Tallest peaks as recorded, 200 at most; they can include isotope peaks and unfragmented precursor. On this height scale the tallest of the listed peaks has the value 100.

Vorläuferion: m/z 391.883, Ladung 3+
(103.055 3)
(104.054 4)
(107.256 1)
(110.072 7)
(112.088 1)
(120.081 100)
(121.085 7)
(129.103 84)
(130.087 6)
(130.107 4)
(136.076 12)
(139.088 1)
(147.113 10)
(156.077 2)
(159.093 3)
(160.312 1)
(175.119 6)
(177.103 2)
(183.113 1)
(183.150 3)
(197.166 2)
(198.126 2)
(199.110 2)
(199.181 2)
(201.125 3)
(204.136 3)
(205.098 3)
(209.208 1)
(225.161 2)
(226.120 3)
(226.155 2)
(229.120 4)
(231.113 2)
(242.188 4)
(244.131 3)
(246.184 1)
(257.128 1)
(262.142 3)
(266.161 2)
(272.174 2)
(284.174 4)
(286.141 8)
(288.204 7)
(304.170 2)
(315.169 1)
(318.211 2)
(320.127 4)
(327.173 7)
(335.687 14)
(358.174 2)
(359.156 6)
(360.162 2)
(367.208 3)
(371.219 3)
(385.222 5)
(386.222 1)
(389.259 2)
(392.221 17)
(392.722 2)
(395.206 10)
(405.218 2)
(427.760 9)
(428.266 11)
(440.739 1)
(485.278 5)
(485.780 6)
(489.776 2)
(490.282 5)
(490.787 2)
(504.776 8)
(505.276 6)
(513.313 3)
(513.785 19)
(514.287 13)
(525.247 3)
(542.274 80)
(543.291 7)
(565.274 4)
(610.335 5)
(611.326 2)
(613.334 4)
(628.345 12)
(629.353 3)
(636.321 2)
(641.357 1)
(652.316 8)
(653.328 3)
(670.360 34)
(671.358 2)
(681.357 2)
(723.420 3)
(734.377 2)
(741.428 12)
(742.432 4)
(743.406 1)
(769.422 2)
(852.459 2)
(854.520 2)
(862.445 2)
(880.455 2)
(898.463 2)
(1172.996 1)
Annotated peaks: 147.11 (y1 +K); 284.17 (y2 +H); 385.22 (y3 +T); 513.31 (y4 +K); 628.35 (y5 +D); 741.43 (y6 +L); 371.22 (y6^2); 854.52 (y7 +L); 427.76 (y7^2); 485.28 (y8^2 +D); 513.79 (y9^2 +G); 205.10 (b2 +FG); 320.13 (b3 +D); 129.10 (y1-18); 130.09 (y1-17); 266.16 (y2-18); 367.21 (y3-18); 610.34 (y5-18); 611.33 (y5-17); 723.42 (y6-18); 504.78 (y9-18^2); 177.10 (a2); 286.14 (GDL internal); 110.07 (immonium H); 120.08 (immonium F); 121.09 (immonium F+i); 130.11 (y1-18+i); 386.22 (y3+i); 505.28 (y9-18^2+i); 514.29 (y9^2+i); 629.35 (y5+i); 742.43 (y6+i)
Putative peptide: FGDLLDKTHK (0.99)
Mods: none
Chemical formula: C53H84N14O16
Calculated monoisotopic mass: 1172.6190 Da
Matched intensity: 51%
Cleavages seen: 9 of 9
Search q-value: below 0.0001
Neutral mass: 1172.627 Da

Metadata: Species: Acididesulfobacillus acetoxydans. The sample: strain: DSM 29876; material: cells; medium: anoxic basal medium with glycerol and yeast extract; time: mid-exponential phase; treatment: nitrate as electron acceptor (20 mM nitrate). The proteins underwent trypsin digestion. Instrument: Orbitrap Exploris 480; fragmentation: HCD.